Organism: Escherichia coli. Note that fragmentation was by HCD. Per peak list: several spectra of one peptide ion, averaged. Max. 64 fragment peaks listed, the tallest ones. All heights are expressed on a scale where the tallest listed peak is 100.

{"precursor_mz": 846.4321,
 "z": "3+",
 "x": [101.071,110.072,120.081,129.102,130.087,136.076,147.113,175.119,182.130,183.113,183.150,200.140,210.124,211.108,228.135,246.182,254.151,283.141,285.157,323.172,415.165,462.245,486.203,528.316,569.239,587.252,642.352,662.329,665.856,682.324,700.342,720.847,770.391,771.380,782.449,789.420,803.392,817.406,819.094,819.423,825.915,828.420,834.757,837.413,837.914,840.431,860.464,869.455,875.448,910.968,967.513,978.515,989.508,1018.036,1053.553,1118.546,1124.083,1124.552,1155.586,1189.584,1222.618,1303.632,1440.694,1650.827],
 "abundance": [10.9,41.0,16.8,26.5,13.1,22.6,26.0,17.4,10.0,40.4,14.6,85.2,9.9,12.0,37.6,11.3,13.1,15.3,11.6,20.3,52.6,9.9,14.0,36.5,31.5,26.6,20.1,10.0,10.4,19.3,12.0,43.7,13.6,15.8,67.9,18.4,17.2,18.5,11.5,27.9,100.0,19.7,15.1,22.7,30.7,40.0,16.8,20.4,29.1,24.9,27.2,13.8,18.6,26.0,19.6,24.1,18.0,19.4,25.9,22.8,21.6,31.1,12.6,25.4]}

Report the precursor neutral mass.
Neutral mass: 2536.274 Da; formula: (m/z − 1.00728) × 3.

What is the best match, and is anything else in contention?
QVGM(+15.99)ATLAVPIHNAEEAFNPNAVK (prob. 0.99)

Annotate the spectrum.
* 825.915 = y15++
* 200.140 = a2+
* 415.165 = b4-NH3+
* 720.847 = y13++
* 110.072 = imm. H
* 840.431 = p-H2O+++
* 228.135 = b2+
* 528.316 = y5+
* 1303.632 = y12+
* 875.448 = y16++
* 967.513 = y18++
* 587.252 = b6-NH3+
* 129.102 = y1-H2O+
* 147.113 = y1+
* 1018.036 = y19++
* 1155.586 = y22++
* 1650.827 = y15+
* 910.968 = y17++
* 1118.546 = y10+
* 1189.584 = y11+
* 869.455 = b9-H2O+
* 642.352 = y6+
* 1053.553 = y20++
* 989.508 = y9+
* 817.406 = y15-NH3++
* 789.420 = y7+
* 860.464 = y8+
* 120.081 = imm. F
* 771.380 = b8-NH3+
* 283.141 = internal-PNA
* 486.203 = b5-NH3+
* 770.391 = b8-H2O+
* 130.087 = y1-NH3+
* 1440.694 = y13+
* 211.108 = b2-NH3+
* 700.342 = b7-NH3+
* 285.157 = b3+
* 246.182 = y2+
* 101.071 = a1+
* 665.856 = b13-H2O++
* 662.329 = internal-PIHNAE
* 210.124 = b2-H2O+
* 462.245 = internal-PIHN

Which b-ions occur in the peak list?
b2 and b3.

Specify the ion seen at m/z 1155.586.
m/z 1155.586 represents y22++, namely the last 22 residues (GMATLAVPIHNAEEAFNPNAVK), charge 2+.